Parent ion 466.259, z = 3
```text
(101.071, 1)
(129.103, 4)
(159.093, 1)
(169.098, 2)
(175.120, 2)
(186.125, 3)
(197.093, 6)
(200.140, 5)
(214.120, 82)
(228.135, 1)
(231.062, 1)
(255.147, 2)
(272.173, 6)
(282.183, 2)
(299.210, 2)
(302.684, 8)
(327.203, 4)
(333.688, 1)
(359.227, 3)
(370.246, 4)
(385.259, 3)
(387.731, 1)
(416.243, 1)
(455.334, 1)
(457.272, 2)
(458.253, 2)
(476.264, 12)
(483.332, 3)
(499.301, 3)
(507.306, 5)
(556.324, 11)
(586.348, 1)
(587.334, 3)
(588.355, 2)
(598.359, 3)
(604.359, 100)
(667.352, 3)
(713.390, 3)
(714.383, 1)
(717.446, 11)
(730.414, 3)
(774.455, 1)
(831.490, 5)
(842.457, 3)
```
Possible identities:
1) KAGLLDDQGNLPR | 90%
Cleavages seen: 10 of 12 | Source protein: Guanine/hypoxanthine permease PbuG (DEACI_0278, A0A8S0XD00) | Species: Acididesulfobacillus acetoxydans | Order not fixed by the main ion series: K1-A2, G3-L4
Peak annotations:
| m/z | ion |
|---|---|
| 556.324 | y5 |
| 272.173 | y2 |
| 200.140 | b2 |
| 370.246 | b4 |
| 598.359 | b6 |
| 667.352 | y6-NH3 |
| 499.301 | y4 |
| 385.259 | y3 |
| 713.390 | b7 |
| 483.332 | b5 |
| 175.120 | y1 |
| 255.147 | y2-NH3 |
| 101.071 | imm. Q |
| 455.334 | a5 |
Further peaks fit a co-eluting peptide: VNIPGFRK [z=2] - b2 214.120, b3 327.203, y4 507.306, y5 604.359, y6 717.446, y7 831.490

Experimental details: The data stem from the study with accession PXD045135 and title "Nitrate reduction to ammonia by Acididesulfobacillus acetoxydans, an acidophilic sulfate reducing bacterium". The sample originates from Acididesulfobacillus acetoxydans. Protease for the digest: trypsin. The instrument in this experiment was Orbitrap Exploris 480; ions were fragmented by HCD.